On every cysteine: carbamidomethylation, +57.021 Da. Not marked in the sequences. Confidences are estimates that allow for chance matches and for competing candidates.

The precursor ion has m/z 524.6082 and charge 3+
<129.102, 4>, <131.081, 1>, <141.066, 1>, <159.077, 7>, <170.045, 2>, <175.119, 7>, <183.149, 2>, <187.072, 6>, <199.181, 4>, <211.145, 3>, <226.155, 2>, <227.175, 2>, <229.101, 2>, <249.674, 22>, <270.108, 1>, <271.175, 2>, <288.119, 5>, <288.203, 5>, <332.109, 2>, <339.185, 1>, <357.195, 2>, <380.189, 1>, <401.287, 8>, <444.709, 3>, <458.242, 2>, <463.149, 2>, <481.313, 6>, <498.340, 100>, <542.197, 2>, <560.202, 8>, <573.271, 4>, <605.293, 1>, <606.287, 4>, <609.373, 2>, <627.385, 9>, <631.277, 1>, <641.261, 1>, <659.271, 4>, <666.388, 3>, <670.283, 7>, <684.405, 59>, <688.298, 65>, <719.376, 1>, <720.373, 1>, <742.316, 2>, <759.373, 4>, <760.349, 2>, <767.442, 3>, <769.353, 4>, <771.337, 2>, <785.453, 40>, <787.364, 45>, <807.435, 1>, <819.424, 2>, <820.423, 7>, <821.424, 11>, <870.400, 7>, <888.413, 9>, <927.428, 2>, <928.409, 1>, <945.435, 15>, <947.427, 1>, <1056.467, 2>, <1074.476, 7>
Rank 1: KPMTDDVTGEPLIR [0.99]
PTMs: none
Elemental formula: C67H114N18O23S
Theoretical neutral mass: 1570.8025 Da
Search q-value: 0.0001
Protein match: Adenylate kinase (LOC113496813, A0A7E5VUG2)
Position in protein: 164-177
Precursor neutral mass: 1570.803 Da
Order not shown by the fragments: K1-P2
Peak annotations:
<129.102, 4> n/a, <131.081, 1> internal-TG-CO, <141.066, 1> internal-TG-H2O, <159.077, 7> internal-TG, <170.045, 2> n/a, <175.119, 7> y1, <183.149, 2> internal-PL-CO, <187.072, 6> internal-GE, <199.181, 4> internal-LI-CO, <211.145, 3> internal-PL, <226.155, 2> b2, <227.175, 2> internal-LI, <229.101, 2> internal-PM, <249.674, 22> y4++, <270.108, 1> internal-TGE-H2O, <271.175, 2> y2-NH3, <288.119, 5> internal-TGE, <288.203, 5> y2, <332.109, 2> internal-TDD, <339.185, 1> b3-H2O, <357.195, 2> b3, <380.189, 1> n/a, <401.287, 8> y3, <444.709, 3> b8++, <458.242, 2> b4, <463.149, 2> internal-MTDD, <481.313, 6> y4-NH3, <498.340, 100> y4, <542.197, 2> n/a, <560.202, 8> internal-PMTDD, <573.271, 4> b5, <605.293, 1> n/a, <606.287, 4> n/a, <609.373, 2> y5-H2O, <627.385, 9> y5, <631.277, 1> n/a, <641.261, 1> n/a, <659.271, 4> internal-PMTDDV, <666.388, 3> y6-H2O, <670.283, 7> b6-H2O, <684.405, 59> y6, <688.298, 65> b6, <719.376, 1> n/a, <720.373, 1> n/a, <742.316, 2> n/a, <759.373, 4> a7, <760.349, 2> n/a, <767.442, 3> y7-H2O, <769.353, 4> b7-H2O, <771.337, 2> n/a, <785.453, 40> y7, <787.364, 45> b7, <807.435, 1> n/a, <819.424, 2> n/a, <820.423, 7> n/a, <821.424, 11> n/a, <870.400, 7> b8-H2O, <888.413, 9> b8, <927.428, 2> b9-H2O, <928.409, 1> b9-NH3, <945.435, 15> b9, <947.427, 1> n/a, <1056.467, 2> b10-H2O, <1074.476, 7> b10

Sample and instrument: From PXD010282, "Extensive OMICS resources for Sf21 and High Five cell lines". Species listed for the study: Spodoptera frugiperda and Trichoplusia ni. Experimental condition: strain: High Five; material: cells; extract: tryptic peptides, high pH reversed-phase prefractionated; method: MaxQuant Andromeda peak list, HCD FTMS. The digestion used trypsin. Note that fragments of known charge are reported as if singly charged.